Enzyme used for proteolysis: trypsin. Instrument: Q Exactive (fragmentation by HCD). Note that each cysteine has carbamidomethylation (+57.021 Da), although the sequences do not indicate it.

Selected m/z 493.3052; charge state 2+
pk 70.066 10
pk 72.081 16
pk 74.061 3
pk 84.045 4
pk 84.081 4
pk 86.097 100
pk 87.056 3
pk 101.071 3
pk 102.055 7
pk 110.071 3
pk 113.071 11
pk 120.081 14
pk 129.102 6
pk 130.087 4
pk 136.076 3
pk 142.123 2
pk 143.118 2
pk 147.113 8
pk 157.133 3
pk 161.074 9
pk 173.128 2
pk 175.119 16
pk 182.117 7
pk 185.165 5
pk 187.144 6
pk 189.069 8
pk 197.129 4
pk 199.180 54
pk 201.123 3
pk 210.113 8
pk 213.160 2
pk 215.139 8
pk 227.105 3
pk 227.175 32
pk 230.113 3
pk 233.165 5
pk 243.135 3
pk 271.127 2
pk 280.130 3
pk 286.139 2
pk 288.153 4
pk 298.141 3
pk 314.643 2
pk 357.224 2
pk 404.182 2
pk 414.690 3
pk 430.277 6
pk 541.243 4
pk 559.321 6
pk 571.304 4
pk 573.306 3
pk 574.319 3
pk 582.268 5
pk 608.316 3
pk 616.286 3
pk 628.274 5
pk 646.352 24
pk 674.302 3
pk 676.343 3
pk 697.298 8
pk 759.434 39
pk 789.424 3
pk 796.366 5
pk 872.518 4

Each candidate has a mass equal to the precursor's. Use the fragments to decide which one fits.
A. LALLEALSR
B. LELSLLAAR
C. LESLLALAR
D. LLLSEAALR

Choose D, LLLSEAALR.

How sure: 0.99
Labelled peaks:
  86.10 L/I immonium
  199.18 a2
  759.43 y7
  227.18 b2
  646.35 y6
  175.12 y1
  102.06 E immonium
  559.32 y5
  430.28 y4
  872.52 y8
  84.05 E-18 immonium
  201.12 int(LS)
  173.13 int(LS-28)